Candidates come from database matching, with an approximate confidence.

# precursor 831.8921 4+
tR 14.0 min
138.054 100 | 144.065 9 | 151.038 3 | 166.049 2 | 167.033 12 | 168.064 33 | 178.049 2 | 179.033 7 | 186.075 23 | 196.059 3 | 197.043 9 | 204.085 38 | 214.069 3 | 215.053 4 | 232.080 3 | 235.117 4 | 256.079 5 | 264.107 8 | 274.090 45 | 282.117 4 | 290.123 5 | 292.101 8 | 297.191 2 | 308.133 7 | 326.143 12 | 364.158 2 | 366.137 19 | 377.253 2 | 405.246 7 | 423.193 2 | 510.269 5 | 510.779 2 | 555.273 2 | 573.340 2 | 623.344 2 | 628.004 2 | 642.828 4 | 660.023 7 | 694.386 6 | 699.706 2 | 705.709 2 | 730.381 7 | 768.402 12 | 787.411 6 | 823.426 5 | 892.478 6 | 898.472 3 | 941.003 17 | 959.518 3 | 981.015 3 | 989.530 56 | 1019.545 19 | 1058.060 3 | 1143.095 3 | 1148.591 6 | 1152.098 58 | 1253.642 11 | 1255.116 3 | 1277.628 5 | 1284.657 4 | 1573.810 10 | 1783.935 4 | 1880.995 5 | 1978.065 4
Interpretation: STHPPPLPAKEEPVEALTFSR and O-linked sugar of composition HexNAc2Hex2NeuAc1 (+1021.360 Da), position not fixed by the fragments [probable, 90%]
Peak annotations: {"oxonium HexNAc fragment": 138.054, "oxonium HexNAc fragment": 144.065, "oxonium HexNAc-2H2O": 168.064, "oxonium HexNAc-H2O": 186.075, "oxonium HexNAc": 204.085, "HP internal": 235.117, "oxonium NeuAc-H2O": 274.090, "oxonium NeuAc": 292.101, "PAK internal": 297.191, "b3-H2O": 308.133, "b3": 326.143, "oxonium HexHexNAc": 366.137, "PPPL internal": 405.246, "b4": 423.193, "y4": 510.269, "PAKEE internal": 555.273, "PPPLPA internal": 573.340, "y5": 623.344, "b12++": 642.828, "y18+++": 660.023, "y6": 694.386, "y19+++": 705.709, "b7": 730.381, "Y0+++": 768.402, "y14++": 787.411, "y7": 823.426, "y16++": 892.478, "b9": 898.472, "y17++": 941.003, "y18-NH3++": 981.015, "y18++": 989.530, "y9": 1019.545, "y19++": 1058.060, "y10": 1148.591, "Y0++": 1152.098, "Y1++": 1253.642, "y11": 1277.628, "b12": 1284.657, "y14": 1573.810, "y16": 1783.935, "y17": 1880.995, "y18": 1978.065}

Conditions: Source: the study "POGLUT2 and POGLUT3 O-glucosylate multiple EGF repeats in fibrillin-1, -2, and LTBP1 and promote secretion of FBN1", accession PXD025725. The biological material was derived from Homo sapiens. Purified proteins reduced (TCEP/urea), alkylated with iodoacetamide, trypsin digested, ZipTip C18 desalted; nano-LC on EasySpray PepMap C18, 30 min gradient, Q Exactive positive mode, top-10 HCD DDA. The sample: strain: HEK293T; material: recombinant protein purified from conditioned medium; genotype: wild type; protein: LTBP1. Digested with trypsin. Instrument: Q Exactive, HCD.